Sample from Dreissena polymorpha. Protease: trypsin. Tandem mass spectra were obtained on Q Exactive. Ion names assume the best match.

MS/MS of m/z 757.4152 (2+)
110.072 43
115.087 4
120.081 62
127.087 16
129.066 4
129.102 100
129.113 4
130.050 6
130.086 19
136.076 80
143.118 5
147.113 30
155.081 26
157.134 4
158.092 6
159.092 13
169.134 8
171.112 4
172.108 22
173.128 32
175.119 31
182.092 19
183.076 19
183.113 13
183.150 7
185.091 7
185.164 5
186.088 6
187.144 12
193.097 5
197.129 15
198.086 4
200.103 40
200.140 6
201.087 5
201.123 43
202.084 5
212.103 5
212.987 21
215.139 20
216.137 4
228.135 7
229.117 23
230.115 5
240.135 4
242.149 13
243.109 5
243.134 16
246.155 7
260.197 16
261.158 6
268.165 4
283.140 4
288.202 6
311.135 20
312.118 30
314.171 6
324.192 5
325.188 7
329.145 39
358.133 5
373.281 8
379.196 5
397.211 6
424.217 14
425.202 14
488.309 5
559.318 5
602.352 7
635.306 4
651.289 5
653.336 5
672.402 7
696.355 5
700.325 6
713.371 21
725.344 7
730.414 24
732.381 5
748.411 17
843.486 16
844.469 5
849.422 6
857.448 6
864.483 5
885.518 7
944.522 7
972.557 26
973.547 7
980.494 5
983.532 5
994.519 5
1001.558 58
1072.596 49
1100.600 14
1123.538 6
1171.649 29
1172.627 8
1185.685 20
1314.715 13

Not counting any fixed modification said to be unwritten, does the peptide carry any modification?
No, there is none to report.

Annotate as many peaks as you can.
ion	m/z
y1-H2O	129.102
y1-NH3	130.086
y1	147.113
a2	172.108
b2-H2O	182.092
b2-NH3	183.076
b2	200.103
int AGT-H2O	212.103
int AGT	230.115
int LAG	242.149
y2	260.197
b3-H2O	311.135
b3-NH3	312.118
int AEL	314.171
b3	329.145
int QND	358.133
y3	373.281
b4-H2O	424.217
b4-NH3	425.202
y4	488.309
y5	602.352
b7-H2O	653.336
y6-NH3	713.371
y6	730.414
precursor-H2O^2	748.411
y7	843.486
y9	1001.558
y10	1072.596
b11-H2O	1123.538
y11	1185.685
y12	1314.715

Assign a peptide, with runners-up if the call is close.
1. QAELAGTIQNDILK 0.99

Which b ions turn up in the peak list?
b2 and b3.